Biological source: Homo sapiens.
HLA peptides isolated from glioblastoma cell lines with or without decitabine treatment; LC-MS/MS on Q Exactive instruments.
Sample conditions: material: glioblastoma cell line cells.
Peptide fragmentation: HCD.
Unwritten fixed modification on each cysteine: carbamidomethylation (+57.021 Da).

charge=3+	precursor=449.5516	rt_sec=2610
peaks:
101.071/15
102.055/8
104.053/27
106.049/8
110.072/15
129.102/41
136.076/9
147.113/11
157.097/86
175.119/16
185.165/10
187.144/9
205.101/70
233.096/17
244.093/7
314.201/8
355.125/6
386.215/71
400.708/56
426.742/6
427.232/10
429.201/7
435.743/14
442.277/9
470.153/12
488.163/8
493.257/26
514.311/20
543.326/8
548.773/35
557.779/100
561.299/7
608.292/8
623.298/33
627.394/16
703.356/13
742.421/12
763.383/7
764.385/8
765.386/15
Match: TMEDQDLKPNR - firm, 99%
Mods: none; Chemical formula: C54H91N17O21S; Monoisotopic mass: 1345.6296 Da; Error: +2.5 ppm; Matched intensity: 60%
Assigned peaks:
101.07	Imm-Q
102.06	Imm-E
104.05	Imm-M
175.12	y_1
205.10	a_2
233.10	b_2
244.09	DQ internal
314.20	y_5(2+)
386.22	y_3
426.74	y_7-H2O(2+)
427.23	y_7-NH3(2+)
435.74	y_7(2+)
488.16	EDQD internal
493.26	y_8(2+)
514.31	y_4
548.77	y_9-H2O(2+)
557.78	y_9(2+)
623.30	y_10(2+)
627.39	y_5
742.42	y_6